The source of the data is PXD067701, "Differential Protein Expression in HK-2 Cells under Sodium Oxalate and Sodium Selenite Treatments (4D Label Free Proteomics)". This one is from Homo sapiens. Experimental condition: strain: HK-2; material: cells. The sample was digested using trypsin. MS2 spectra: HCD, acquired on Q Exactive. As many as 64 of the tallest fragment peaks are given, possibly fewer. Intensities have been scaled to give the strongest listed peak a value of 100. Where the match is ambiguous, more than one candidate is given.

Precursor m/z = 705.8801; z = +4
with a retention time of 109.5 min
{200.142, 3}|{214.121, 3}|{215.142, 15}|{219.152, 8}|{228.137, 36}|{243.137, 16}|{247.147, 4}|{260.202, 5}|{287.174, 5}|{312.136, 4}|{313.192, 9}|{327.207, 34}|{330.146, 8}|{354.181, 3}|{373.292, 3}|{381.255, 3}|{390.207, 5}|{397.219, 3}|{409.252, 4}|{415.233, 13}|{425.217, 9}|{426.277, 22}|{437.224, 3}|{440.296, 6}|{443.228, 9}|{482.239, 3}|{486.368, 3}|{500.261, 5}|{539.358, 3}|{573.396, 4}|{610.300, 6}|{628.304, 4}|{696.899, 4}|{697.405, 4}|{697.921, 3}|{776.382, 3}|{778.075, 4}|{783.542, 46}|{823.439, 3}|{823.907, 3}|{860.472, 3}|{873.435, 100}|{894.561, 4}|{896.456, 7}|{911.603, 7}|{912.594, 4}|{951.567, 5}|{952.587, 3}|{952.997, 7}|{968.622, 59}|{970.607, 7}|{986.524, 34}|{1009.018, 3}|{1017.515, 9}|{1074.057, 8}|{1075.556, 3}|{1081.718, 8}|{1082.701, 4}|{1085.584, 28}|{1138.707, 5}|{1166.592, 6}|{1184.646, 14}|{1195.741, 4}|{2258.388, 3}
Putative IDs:
#1 IEFVGQIELFNDKSNTHEFVNLVK | highly likely, 90%
Theoretical neutral mass: 2819.4494 Da | Precursor error: +14.8 ppm | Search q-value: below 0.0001 | Protein match: Vacuolar protein sorting-associated protein 26A (VPS26A, O75436) | Protein's organism: Homo sapiens
Peak assignments: a2 (215.142); b2 (243.137); b3 (390.207); y20^3 (778.075); y15^2 (896.456); y16^2 (952.997); y17-NH3^2 (1009.018); y17^2 (1017.515); y18^2 (1074.057); y20^2 (1166.592)